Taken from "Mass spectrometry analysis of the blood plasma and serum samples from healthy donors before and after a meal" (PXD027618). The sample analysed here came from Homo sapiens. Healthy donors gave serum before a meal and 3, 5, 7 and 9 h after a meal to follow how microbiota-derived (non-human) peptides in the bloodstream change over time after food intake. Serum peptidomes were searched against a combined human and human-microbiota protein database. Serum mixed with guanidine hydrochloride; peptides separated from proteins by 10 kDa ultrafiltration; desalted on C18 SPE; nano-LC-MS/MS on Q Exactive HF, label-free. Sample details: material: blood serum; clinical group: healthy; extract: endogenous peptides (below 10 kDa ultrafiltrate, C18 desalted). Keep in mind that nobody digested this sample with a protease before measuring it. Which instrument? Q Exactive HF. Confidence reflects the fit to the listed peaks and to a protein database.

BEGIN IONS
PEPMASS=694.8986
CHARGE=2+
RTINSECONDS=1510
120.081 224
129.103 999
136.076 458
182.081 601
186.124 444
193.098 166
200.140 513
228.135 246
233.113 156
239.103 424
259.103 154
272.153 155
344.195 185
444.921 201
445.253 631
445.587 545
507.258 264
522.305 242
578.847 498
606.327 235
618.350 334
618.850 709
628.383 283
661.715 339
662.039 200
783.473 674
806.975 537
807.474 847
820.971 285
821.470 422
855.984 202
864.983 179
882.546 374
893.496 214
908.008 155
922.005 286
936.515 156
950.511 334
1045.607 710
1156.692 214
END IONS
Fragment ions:
* 233.113 = y2
* 783.473 = y7
* 882.546 = y8
* 1045.607 = y9
* 344.195 = b4
* 507.258 = b5
* 606.327 = b6
* 522.305 = b10^2
* 1156.692 = b11
* 578.847 = b11^2
* 628.383 = b12^2
* 136.076 = imm. Y
Match: TGGKYVPRAILVD 99%
PTMs: none; Elemental formula: C63H105N17O18; Matched intensity: 29%; Organism: Homo sapiens